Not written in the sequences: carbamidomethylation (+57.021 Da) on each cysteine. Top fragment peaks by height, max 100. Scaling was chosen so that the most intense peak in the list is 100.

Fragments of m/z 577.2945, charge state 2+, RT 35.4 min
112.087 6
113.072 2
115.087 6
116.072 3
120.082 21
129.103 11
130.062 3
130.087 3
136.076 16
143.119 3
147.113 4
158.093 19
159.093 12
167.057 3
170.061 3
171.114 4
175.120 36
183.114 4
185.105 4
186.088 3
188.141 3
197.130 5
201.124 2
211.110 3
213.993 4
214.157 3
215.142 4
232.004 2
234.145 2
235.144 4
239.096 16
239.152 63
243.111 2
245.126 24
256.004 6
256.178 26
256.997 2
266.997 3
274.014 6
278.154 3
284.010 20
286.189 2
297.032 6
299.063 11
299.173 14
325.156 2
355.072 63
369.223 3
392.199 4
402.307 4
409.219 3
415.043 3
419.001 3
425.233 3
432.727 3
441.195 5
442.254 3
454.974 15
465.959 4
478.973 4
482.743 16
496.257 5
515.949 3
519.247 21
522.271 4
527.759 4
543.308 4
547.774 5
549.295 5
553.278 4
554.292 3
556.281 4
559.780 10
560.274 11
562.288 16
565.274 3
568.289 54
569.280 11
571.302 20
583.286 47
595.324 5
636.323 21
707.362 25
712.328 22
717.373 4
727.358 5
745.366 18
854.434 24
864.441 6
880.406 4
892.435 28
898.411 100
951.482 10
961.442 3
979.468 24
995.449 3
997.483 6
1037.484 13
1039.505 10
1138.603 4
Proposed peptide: VRWESSFSR (confidence 0.99)
Modifications: none | Calculated monoisotopic mass: 1152.5676 Da | Precursor mass error: +5.9 ppm | Share of listed intensity explained: 55% | Protein: NADH dehydrogenase [ubiquinone] 1 beta subcomplex subunit 11, mitochondrial (NDUFB11, Q9NX14) | Location: 27-35 | Observed mass: 1152.574 Da | Residues the ladder does not order: none
Ion assignments: 898.411 y7 | 239.152 b2-NH3 | 568.289 parent-H2O++ | 583.286 y5 | 175.120 y1 | 892.435 b7 | 256.178 b2 | 245.126 y2-NH3 | 979.468 b8 | 712.328 y6 | 519.247 y8-NH3++ | 120.082 immonium F | 571.302 b4 | 158.093 y1-NH3 | 745.366 b6 | 1037.484 y8-NH3 | 159.093 immonium W | 864.441 a7 | 112.087 immonium R-NH3 | 496.257 y4 | 441.195 y7-NH3++ | 727.358 b6-H2O | 717.373 a6 | 880.406 y7-H2O | 543.308 a4 | 527.759 y8++ | 392.199 y3-NH3 | 409.219 y3 | 425.233 b3-NH3 | 565.274 y5-H2O | 442.254 b3

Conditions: The material is from Homo sapiens. Protein cleavage by trypsin. MS2 fragmentation method: HCD.